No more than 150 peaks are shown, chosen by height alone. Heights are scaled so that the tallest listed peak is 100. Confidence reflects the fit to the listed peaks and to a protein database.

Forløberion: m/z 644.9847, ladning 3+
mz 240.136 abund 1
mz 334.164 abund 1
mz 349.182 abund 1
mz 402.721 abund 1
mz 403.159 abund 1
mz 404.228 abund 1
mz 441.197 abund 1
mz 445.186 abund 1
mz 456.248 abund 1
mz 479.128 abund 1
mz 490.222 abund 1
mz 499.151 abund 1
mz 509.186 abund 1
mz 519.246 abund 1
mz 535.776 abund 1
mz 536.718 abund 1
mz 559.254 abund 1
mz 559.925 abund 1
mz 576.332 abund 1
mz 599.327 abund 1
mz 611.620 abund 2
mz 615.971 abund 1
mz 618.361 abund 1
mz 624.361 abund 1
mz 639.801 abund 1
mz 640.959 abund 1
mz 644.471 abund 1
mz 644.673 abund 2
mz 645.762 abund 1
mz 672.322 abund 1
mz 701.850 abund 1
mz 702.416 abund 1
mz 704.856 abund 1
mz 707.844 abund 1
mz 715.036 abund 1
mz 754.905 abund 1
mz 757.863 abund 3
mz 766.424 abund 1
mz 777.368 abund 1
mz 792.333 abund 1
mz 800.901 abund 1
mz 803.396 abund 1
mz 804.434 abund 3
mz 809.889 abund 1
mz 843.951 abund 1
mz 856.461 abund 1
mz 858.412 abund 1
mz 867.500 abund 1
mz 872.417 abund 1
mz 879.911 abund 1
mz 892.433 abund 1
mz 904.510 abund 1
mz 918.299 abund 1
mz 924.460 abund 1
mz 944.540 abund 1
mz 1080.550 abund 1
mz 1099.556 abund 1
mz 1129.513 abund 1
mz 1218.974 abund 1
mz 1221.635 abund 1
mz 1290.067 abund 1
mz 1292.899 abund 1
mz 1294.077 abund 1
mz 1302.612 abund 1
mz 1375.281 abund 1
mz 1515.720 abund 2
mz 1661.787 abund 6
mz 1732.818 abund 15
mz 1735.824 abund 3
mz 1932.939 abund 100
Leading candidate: SLAFGHYSEHWK[hydroxyisobutyryl]TQR
Estimated confidence: unlikely, 35%
Precursor neutral mass: 1931.932 Da
Assigned peaks: 402.721 is y5^2+, 404.228 is y3, 445.186 is int(GHYS), 535.776 is y7^2+, 615.971 is y14^3+, 618.361 is y4, 757.863 is y11^2+, 804.434 is y5, 858.412 is y13-NH3^2+, 879.911 is b14^2+, 924.460 is y6-NH3, 1129.513 is b10, 1302.612 is y9-H2O, 1661.787 is y12, 1732.818 is y13, 1932.939 is p

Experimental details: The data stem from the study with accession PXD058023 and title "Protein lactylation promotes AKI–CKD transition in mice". Sample: Mus musculus. Recorded for this sample: material: kidney. The protease used was trypsin. Measured on timsTOF Pro. The software merged each recognised isotope cluster into one peak at charge 1.